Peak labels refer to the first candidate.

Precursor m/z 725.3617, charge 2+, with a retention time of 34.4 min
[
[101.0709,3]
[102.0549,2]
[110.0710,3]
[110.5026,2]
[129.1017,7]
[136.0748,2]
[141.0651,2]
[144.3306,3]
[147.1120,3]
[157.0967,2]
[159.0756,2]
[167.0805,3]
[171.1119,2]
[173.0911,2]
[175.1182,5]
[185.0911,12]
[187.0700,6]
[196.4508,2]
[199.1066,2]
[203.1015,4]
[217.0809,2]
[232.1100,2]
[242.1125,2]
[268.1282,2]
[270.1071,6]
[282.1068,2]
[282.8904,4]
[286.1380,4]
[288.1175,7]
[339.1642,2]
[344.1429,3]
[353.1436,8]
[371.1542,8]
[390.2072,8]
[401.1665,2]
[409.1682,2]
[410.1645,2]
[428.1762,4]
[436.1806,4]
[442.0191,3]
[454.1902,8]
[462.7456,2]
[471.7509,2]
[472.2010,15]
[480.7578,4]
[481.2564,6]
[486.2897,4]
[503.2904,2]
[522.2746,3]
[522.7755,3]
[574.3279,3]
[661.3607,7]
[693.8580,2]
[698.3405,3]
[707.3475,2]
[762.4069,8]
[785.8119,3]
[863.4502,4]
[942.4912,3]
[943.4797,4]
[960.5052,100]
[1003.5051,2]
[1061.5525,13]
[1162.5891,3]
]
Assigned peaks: 175.12 (y1) | 390.21 (y4) | 503.29 (y5) | 574.33 (y6) | 661.36 (y7) | 762.41 (y8) | 863.45 (y9) | 960.51 (y10) | 480.76 (y10++) | 1061.55 (y11) | 1162.59 (y12) | 187.07 (b2) | 288.12 (b3) | 942.49 (y10-H2O) | 943.48 (y10-NH3) | 471.75 (y10-H2O++) | 522.27 (y11-H2O++) | 270.11 (b3-H2O) | 371.15 (b4-H2O) | 472.20 (b5-H2O) | 159.08 (a2) | 171.11 (int(TP-CO)) | 185.09 (int(TT-H2O)) | 199.11 (int(TP)) | 203.10 (int(TT)) | 217.08 (int(DT)) | 522.78 (y11-H2O++ isotope)
Top candidate: ADTTTPTTSAISAGR
Certainty: confident, 99%
Also possible: none
Modifications: none
Precursor error: -1.3 ppm

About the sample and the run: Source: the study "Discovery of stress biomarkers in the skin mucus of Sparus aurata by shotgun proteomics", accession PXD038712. Biological source: Sparus aurata. Conditions of this sample: material: skin mucus; treatment: repeated net-handling. Digestion: trypsin. The peptides were measured on Q Exactive.